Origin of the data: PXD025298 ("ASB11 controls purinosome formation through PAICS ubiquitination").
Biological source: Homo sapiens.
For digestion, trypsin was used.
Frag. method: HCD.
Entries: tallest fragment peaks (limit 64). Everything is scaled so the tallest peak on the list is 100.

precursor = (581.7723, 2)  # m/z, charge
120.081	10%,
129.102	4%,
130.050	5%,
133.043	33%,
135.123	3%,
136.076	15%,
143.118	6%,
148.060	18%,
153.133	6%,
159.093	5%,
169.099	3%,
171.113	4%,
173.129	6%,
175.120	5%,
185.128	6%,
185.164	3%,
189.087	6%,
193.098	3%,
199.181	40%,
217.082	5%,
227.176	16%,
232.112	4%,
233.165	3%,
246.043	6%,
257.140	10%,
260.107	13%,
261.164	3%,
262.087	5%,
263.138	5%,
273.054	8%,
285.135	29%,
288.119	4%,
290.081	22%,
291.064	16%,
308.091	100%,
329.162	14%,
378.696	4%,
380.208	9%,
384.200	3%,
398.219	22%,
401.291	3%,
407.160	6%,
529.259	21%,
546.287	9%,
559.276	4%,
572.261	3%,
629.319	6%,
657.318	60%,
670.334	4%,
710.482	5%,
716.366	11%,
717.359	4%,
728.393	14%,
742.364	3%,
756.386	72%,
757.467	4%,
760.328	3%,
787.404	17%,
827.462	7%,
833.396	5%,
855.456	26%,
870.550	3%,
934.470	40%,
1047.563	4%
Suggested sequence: HFIMQVVC[Carbamidomethyl]E [0.99]
Chemical formula: C51H79N13O14S2
Theoretical neutral mass: 1161.5311 Da
Precursor mass error: -0.9 ppm
Share of listed intensity explained: 63%
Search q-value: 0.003
Source protein: Importin subunit beta-1 (KPNB1, Q14974)
Protein's organism: Homo sapiens
Specificity: one end was not made by the enzyme
Stretches of unproven order: H1-F2
Fragment ions: 120.081 (immonium F); 130.050 (y1-H2O); 133.043 (immonium C(cam)); 148.060 (y1); 232.112 (internal MQ-CO); 233.165 (internal FI-CO); 257.140 (a2); 260.107 (internal MQ); 261.164 (internal FI); 285.135 (b2); 290.081 (y2-H2O); 308.091 (y2); 329.162 (b5²⁺); 378.696 (b6²⁺); 380.208 (b3-H2O); 398.219 (b3); 407.160 (y3); 529.259 (b4); 629.319 (a5); 657.318 (b5); 728.393 (a6); 756.386 (b6); 827.462 (a7); 855.456 (b7)